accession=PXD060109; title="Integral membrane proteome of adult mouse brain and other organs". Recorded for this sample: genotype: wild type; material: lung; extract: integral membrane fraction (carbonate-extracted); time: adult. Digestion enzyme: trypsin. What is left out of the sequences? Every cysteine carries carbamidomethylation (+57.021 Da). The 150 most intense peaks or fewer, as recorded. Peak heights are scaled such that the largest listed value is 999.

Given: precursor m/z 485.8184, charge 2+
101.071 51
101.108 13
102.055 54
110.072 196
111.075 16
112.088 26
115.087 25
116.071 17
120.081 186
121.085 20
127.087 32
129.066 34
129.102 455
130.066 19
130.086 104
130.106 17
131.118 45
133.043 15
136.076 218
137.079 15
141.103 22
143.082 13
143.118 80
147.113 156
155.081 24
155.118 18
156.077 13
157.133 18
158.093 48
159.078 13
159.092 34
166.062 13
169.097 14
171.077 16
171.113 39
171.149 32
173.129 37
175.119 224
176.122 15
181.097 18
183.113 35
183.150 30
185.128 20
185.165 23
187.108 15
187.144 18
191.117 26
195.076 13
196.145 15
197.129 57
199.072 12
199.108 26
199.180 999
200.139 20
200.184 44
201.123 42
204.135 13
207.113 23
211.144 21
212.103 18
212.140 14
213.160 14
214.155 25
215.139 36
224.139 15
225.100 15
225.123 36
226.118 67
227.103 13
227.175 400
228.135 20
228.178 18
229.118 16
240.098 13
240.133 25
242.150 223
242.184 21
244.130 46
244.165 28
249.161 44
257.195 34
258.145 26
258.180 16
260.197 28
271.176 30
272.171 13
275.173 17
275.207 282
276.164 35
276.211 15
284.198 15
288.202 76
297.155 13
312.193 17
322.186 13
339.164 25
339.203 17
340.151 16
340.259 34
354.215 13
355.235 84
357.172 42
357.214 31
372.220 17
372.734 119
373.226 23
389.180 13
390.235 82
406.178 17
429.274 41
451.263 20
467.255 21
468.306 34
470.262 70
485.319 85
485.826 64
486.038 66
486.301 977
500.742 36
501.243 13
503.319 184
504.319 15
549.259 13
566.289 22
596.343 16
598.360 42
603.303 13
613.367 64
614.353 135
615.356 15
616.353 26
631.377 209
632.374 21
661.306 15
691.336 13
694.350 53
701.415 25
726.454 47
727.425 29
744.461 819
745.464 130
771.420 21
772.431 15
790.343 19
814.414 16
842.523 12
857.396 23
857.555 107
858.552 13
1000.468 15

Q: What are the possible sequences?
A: LIIQLDKK
ID confidence: confident, 99%

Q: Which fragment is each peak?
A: 101.071 imm(Q), 101.108 imm(K), 129.102 y1-H2O, 130.086 y1-NH3, 130.106 y1-H2O isotope, 147.113 y1, 199.180 a2, 200.184 a2 isotope, 201.123 internal LD-CO, 214.155 internal IQ-CO, 227.175 b2, 228.178 b2 isotope, 229.118 internal LD, 242.150 internal IQ, 244.130 internal DK, 257.195 y2-H2O, 258.180 y2-NH3, 275.207 y2, 276.211 y2 isotope, 340.259 b3, 355.235 internal IIQ, 357.214 internal LDK, 372.220 y3-H2O, 372.734 y6++, 390.235 y3, 429.274 y7++, 470.262 internal IQLD, 503.319 y4, 504.319 y4 isotope, 613.367 y5-H2O, 614.353 y5-NH3, 615.356 y5-NH3 isotope, 631.377 y5, 726.454 y6-H2O, 744.461 y6, 745.464 y6 isotope

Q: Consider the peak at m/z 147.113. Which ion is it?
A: At m/z 147.113: y1, corresponding to the last residue (K), charge 1+.